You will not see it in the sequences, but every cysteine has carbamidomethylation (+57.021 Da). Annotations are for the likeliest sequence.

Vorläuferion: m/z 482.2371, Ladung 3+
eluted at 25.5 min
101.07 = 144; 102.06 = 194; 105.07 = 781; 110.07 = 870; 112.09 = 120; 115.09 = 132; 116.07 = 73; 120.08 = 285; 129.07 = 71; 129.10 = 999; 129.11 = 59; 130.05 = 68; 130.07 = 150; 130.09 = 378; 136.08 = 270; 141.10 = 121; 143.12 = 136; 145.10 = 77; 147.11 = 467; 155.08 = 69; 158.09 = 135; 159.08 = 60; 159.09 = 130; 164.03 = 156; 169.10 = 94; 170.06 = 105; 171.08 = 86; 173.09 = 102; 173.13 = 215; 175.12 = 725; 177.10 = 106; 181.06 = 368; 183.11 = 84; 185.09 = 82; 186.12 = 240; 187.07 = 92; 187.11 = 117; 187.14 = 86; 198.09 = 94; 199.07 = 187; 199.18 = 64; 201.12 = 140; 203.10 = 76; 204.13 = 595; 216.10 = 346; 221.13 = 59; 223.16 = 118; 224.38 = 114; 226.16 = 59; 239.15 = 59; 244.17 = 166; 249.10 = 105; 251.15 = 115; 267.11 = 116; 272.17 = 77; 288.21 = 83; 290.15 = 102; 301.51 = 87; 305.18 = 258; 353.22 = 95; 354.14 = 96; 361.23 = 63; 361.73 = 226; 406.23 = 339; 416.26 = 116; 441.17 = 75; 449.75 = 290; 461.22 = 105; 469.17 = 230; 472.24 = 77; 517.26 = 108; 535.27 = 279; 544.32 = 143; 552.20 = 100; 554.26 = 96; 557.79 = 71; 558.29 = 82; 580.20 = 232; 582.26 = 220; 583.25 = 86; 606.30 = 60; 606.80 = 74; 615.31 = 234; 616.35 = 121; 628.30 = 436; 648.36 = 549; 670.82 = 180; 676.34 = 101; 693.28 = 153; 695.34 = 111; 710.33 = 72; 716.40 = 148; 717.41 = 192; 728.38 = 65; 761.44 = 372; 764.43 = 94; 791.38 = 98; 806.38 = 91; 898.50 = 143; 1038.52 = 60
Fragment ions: 147.11: y1 +K; 204.13: y2 +G; 305.18: y3 +T; 406.23: y4 +T; 535.27: y5 +E; 648.36: y6 +L; 761.44: y7 +L; 898.50: y8 +H; 449.75: y8++; 557.79: y10++ +SE; 615.31: y11++ +D; 216.10: b2 +SQ; 129.10: y1-H2O; 130.09: y1-NH3; 186.12: y2-H2O; 187.11: y2-NH3; 517.26: y5-H2O; 606.30: y11-H2O++; 606.80: y11-NH3++; 670.82: y12-NH3++; 198.09: b2-H2O; 199.07: b2-NH3; 354.14: int SEH; 469.17: int DSEH; 101.07: Q immonium; 102.06: E immonium; 110.07: H immonium; 558.29: y10++ iso1
Rank 1: SQDSEHLLETTGK
P(correct): 0.99
Mods: none | Chemical formula: C59H97N17O25 | Monoisotopic mass: 1443.6842 Da | Mass error: +3.7 ppm | Explained intensity: 45% | Bonds covered: 10 of 12 | Measured neutral mass: 1443.689 Da | Order not shown by the fragments: S1-Q2, S4-E5

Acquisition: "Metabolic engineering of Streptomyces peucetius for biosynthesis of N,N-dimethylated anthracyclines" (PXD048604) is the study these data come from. Organism: Streptomyces peucetius subsp. caesius. Biomass lysed in SDS buffer, chloroform-methanol precipitation, RapiGest, DTT/iodoacetamide, trypsin digestion, StageTip C18 desalting; nanoLC (HSS T3 C18) on Q Exactive HF, positive DDA, MaxQuant LFQ. The protease used was trypsin. Data were collected with HCD fragmentation on Q Exactive HF.